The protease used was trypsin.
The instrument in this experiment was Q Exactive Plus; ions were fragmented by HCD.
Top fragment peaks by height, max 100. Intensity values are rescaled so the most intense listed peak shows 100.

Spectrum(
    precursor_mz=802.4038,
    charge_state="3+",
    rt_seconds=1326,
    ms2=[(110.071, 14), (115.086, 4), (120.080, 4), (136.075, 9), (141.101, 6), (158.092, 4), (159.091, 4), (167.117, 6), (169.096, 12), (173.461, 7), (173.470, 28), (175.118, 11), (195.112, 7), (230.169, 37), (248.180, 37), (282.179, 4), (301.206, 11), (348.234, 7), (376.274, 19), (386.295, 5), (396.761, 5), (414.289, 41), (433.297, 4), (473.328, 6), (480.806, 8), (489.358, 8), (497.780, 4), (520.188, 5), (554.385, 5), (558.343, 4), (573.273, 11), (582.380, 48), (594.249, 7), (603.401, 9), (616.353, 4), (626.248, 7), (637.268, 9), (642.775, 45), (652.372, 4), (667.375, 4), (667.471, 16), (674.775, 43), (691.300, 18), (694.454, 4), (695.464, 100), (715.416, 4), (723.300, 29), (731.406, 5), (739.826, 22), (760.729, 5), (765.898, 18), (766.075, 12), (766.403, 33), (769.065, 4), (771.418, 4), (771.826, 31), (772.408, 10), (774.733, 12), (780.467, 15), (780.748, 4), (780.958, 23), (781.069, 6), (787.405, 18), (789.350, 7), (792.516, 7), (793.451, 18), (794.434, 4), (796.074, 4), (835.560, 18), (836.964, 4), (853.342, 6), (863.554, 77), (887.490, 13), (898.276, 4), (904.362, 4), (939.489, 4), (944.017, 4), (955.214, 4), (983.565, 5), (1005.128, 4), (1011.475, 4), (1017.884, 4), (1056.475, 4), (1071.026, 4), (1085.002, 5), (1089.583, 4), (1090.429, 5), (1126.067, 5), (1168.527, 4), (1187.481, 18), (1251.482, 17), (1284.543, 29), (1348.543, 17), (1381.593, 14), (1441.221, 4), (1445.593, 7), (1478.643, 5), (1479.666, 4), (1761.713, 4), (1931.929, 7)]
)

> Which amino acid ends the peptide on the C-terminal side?
Arginine, symbol R.

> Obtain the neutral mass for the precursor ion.
M = (m/z − 1.00728) × 3 = 2404.190 Da.

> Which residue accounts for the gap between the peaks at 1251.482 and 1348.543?
That is a gap of 97.061, so it matches proline (P) (residue mass 97.053).

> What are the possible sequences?
[TMT6plex]-ALPALPAPPPPGEDTDSGNGM[Oxidation]R
How sure: very high

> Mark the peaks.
[(695.46, "b5"), (863.55, "b7"), (582.38, "b4"), (642.78, "y13-64^2"), (674.78, "y13^2"), (414.29, "b2"), (230.17, "cleaved tag"), (771.83, "y15^2"), (1284.54, "y13-64"), (723.30, "y14^2"), (739.83, "y15-64^2"), (691.30, "y14-64^2"), (835.56, "a7"), (1348.54, "y13"), (1251.48, "y12"), (667.47, "a5"), (1381.59, "y14-64"), (175.12, "y1"), (573.27, "y6-64"), (301.21, "b1"), (637.27, "y6"), (789.35, "y8-64"), (1445.59, "y14"), (626.25, "y12^2"), (594.25, "y12-64^2"), (792.52, "b6"), (853.34, "y8"), (781.07, "prec-64^3"), (386.30, "a2"), (554.39, "a4"), (1478.64, "y15-64"), (282.18, "int LPA"), (158.09, "y1-17")]

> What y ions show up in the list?
y1, y6, y8, y12, y13, y14 and y15.

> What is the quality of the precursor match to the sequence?
The error is 0.0 ppm relative to the theoretical m/z of 802.4038.